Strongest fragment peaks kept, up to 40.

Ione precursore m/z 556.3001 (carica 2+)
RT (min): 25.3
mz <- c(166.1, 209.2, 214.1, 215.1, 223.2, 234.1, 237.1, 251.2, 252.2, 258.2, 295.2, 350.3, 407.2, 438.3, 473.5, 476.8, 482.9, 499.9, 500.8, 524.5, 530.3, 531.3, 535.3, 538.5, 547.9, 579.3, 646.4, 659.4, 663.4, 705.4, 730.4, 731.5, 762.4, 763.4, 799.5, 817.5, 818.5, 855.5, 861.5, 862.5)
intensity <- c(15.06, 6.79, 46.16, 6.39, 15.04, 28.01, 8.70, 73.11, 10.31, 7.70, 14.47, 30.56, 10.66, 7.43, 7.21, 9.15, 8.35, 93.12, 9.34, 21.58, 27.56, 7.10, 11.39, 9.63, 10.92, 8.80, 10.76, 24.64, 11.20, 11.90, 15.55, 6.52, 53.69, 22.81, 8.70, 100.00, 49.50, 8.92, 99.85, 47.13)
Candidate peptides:
- LHVVQQMEK (0.99)
PTMs: none
Elemental formula: C48H82N14O14S
Explained intensity: 54%
Bonds covered: 6 of 8
Observed mass: 1110.586 Da
Stretches of unproven order: M7-K9
Peak annotations:
407.2 y3
535.3 y4
663.4 y5
762.4 y6
861.5 y7
499.9 y8^2
251.2 b2
350.3 b3
705.4 b6
258.2 y2-H2O
646.4 y5-NH3
234.1 b2-NH3
223.2 a2
763.4 y6 isotope
862.5 y7 isotope

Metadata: The sample: organism: enrichment culture (Acetobacterium wieringae and Comamonas sp.); material: cells; medium: H2/bicarbonate minimal medium; treatment: isoprene; time: 10 days. Digestion of the proteins employed trypsin. Acquisition: HCD on Orbitrap Fusion Lumos. Low-resolution MS/MS; allow 0.5 m/z on fragment masses.